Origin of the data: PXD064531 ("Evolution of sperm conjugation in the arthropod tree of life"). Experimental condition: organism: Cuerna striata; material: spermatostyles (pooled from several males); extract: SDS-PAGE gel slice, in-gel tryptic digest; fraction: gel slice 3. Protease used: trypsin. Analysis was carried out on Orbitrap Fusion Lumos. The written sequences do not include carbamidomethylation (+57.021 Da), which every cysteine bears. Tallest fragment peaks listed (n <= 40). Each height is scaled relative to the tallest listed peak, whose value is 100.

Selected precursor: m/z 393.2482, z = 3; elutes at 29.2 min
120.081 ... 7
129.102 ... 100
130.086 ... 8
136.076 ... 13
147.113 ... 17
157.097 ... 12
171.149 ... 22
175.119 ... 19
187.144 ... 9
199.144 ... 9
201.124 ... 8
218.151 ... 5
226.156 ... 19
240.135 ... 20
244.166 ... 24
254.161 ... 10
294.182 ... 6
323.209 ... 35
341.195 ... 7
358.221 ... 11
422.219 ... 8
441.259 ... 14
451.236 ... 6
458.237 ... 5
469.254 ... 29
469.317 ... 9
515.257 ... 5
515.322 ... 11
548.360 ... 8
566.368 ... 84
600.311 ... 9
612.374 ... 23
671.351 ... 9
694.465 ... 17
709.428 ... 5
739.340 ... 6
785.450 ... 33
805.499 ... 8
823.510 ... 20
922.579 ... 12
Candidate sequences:
#1 GVVVEKPPKPK (secure)
Modifications: none | Calculated monoisotopic mass: 1176.7230 Da | Cleavages seen: 8 of 10 | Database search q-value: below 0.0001 | Neutral mass: 1176.723 Da | Residues the ladder does not order: G1-V2, P8-K9
Peak assignments:
mz,ion
129.102,a2
130.086,y1-17
147.113,y1
157.097,b2
171.149,int(VV-28)
199.144,int(VV)
226.156,y2-18
244.166,y2
323.209,int(KPP)
469.317,y4
566.368,y5
612.374,b6
694.465,y6
709.428,b7
805.499,y7-18
823.510,y7
922.579,y8